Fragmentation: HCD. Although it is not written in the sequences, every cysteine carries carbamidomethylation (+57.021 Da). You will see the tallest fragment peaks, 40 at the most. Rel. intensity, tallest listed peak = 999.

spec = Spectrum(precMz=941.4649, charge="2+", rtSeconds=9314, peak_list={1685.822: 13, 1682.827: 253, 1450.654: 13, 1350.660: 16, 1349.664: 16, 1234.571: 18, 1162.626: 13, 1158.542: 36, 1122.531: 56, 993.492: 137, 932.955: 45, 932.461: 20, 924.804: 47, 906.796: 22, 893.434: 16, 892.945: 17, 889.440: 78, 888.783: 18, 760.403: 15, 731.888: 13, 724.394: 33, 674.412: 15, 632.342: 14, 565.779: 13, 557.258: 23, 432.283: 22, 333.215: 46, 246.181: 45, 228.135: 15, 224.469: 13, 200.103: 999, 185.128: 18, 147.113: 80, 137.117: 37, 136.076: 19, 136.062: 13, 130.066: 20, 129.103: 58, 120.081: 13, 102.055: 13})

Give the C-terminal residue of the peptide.
Lysine, K.

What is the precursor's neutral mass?
Subtract 1.00728 from the m/z and multiply the result by 2: 1880.915 Da.

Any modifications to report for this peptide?
Yes, namely carbamylation on the N-terminus.

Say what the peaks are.
m/z 147.113: y1
m/z 246.181: y2
m/z 333.215: y3
m/z 432.283: y4
m/z 724.394: y6
m/z 993.492: y9
m/z 1122.531: y10
m/z 1349.664: y12
m/z 1682.827: y15
m/z 200.103: b2
m/z 632.342: b6
m/z 760.403: b7
m/z 889.440: b8
m/z 1158.542: b11
m/z 1450.654: b13
m/z 129.103: y1-H2O
m/z 932.461: prec-H2O²⁺
m/z 932.955: prec-NH3²⁺
m/z 228.135: int(VQ)
m/z 102.055: imm(E)
m/z 136.076: imm(Y)
m/z 1350.660: y12 13C

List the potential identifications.
(carb)-GVAYVVQEPGDYEVSVK
Estimated confidence: secure, 99%

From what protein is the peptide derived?
Filamin-A (FLNA, P21333), residues 2294 to 2310.